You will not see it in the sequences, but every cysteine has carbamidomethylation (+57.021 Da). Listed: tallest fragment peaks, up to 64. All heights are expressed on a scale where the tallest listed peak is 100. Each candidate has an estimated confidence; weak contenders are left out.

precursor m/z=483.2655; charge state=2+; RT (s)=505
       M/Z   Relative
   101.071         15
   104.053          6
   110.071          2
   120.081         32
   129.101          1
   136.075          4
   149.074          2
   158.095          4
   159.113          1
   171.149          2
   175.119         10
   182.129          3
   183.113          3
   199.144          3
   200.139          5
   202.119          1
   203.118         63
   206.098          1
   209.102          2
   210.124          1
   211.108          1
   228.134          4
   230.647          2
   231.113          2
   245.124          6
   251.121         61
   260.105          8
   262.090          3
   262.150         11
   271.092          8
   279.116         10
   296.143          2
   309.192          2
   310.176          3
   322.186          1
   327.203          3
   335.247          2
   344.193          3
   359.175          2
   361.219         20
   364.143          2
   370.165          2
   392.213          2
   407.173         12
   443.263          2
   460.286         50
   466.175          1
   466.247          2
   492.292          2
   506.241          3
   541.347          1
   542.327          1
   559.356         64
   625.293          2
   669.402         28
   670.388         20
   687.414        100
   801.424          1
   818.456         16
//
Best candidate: FMQVVVSR
Match confidence: high, 99%
Modifications: none; Elemental formula: C43H72N12O11S; Calculated monoisotopic mass: 964.5164 Da; Precursor error: +0.0 ppm; Share of listed intensity explained: 80%; Backbone bonds with an ion: 7 of 7
Assignments:
101.071: Imm-Q
104.053: Imm-M
120.081: Imm-F
171.149: int. VV-CO
175.119: y1
199.144: int. VV
200.139: int. QV-CO
228.134: int. QV
230.647: y4 2+
245.124: y2-NH3
251.121: a2
260.105: int. MQ
262.150: y2
279.116: b2
327.203: int. QVV
344.193: y3-NH3
359.175: int. MQV
361.219: y3
407.173: b3
443.263: y4-NH3
460.286: y4
506.241: b4
541.347: y5-H2O
542.327: y5-NH3
559.356: y5
669.402: y6-H2O
670.388: y6-NH3
687.414: y6
801.424: y7-NH3
818.456: y7

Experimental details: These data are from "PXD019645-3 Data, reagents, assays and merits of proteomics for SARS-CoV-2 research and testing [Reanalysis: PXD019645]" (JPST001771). Recorded for this sample: material: cells. The protein sample was treated with trypsin for digestion. For these measurements the instrument was Orbitrap Fusion Lumos.